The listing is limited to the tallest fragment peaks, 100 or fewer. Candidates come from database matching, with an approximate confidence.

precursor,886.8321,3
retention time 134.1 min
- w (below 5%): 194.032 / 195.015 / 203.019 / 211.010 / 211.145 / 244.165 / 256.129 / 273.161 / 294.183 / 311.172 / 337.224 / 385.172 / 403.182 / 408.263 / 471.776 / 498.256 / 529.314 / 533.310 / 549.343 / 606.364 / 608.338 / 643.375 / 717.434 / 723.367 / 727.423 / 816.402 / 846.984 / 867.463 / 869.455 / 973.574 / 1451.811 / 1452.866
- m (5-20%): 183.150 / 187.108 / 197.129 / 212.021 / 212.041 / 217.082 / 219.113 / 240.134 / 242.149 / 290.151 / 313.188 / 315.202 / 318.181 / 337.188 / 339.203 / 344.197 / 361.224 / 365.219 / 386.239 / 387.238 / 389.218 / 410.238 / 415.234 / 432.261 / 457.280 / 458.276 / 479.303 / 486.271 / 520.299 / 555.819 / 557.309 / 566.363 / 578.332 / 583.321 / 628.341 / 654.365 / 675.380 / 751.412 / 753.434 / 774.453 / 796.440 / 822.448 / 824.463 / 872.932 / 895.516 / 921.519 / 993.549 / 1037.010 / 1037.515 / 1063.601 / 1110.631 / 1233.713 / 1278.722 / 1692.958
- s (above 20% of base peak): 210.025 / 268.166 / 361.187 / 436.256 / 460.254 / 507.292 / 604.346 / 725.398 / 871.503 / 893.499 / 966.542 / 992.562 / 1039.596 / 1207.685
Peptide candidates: {"VAFAAPAPVAAPLGFAPAPAPVAFAAPAK": 0.99}
Elemental formula: C130H196N30O30; Precursor mass error: +0.4 ppm; Share of listed intensity explained: 67%; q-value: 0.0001; Source protein: RE26528p (BcDNA:RE26528, Q8SWS3); Protein's organism: Drosophila melanogaster; Measured neutral mass: 2657.474 Da; Order taken from the database: V1-F3, L13-G14, P27-K29
What each peak is: internal PL-CO = 183.150; internal PV = 197.129; internal PL = 211.145; internal AF = 219.113; internal AAP = 240.134; internal VAA = 242.149; internal APV = 268.166; internal AFA = 290.151; internal AAPA = 311.172; y3 = 315.202; b3 = 318.181; internal APAP = 337.188; internal APVA = 339.203; internal AFAA = 361.187; a4 = 361.224; internal PAPV = 365.219; y4 = 386.239; b4 = 389.218; internal PLGF = 415.234; a5 = 432.261; y9^2+ = 436.256; y5 = 457.280; b5 = 460.254; y10^2+ = 471.776; internal PLGFA = 486.271; internal PAPVAA = 507.292; y11^2+ = 520.299; a6 = 529.314; internal PAPAPV = 533.310; internal PVAAPL = 549.343; y12^2+ = 555.819; b6 = 557.309; internal PLGFAP = 583.321; y6 = 604.346; b7 = 628.341; y7 = 675.380; b8 = 725.398; y8 = 774.453; b9 = 824.463; y18^2+ = 846.984; y9 = 871.503; b10 = 895.516; b11 = 966.542; y11 = 1039.596; b12 = 1063.601; y12 = 1110.631; y13 = 1207.685; b14 = 1233.713; y14 = 1278.722; b16 = 1451.811; y18 = 1692.958

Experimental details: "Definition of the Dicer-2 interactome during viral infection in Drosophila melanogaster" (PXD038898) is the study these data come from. The sample was obtained from Drosophila melanogaster. Recorded for this sample: material: whole adult flies; extract: anti-GFP immunoprecipitate. Digestion was done with trypsin. The instrument in this experiment was Q Exactive.